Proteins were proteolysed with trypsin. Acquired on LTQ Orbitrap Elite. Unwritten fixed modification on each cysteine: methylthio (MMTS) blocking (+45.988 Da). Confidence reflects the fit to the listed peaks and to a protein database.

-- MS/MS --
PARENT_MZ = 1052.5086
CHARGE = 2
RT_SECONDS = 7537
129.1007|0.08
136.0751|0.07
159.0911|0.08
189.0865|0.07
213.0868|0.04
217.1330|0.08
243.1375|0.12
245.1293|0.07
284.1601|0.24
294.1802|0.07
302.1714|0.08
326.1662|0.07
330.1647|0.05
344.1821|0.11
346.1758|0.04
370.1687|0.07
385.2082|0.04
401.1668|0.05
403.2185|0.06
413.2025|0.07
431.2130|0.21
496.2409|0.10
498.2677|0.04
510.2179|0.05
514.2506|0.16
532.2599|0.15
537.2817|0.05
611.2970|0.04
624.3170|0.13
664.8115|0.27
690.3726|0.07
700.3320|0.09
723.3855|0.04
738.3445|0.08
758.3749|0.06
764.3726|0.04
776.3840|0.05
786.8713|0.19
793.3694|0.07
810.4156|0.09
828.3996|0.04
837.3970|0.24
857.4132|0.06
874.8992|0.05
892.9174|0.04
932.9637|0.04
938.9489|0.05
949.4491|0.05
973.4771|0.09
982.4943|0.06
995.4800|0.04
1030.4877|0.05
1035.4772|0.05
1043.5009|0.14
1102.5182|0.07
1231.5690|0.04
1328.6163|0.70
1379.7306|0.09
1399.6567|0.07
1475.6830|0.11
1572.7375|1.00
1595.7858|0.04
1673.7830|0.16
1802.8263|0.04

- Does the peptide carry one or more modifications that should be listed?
  No reportable modification.

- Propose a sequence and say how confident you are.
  {"TSLETPFPEEYSVSGWFK": "90%"}

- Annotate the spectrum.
  y2+	294.1802
y4+	537.2817
y5+	624.3170
y6+	723.3855
y7+	810.4156
y8+	973.4771
y9+	1102.5182
y10+	1231.5690
y11+	1328.6163
y11++	664.8115
y12+	1475.6830
y12++	738.3445
y13+	1572.7375
y13++	786.8713
y14+	1673.7830
y14++	837.3970
y15+	1802.8263
b2+	189.0865
b3+	302.1714
b4+	431.2130
b5+	532.2599
b7+	776.3840
y1-H2O+	129.1007
y15-H2O++	892.9174
y16-H2O++	949.4491
b3-H2O+	284.1601
b4-H2O+	413.2025
b5-H2O+	514.2506
b6-H2O+	611.2970
b7-H2O+	758.3749
a4+	403.2185
p-H2O++	1043.5009
internal-PF-CO	217.1330
internal-PF	245.1293
internal-SLE	330.1647
internal-LET	344.1821
internal-TPF	346.1758
imm. Y	136.0751
imm. W	159.0911

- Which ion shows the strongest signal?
  Peak at m/z 1572.7375, assigned y13+: the last 13 residues (PFPEEYSVSGWFK), charge 1+.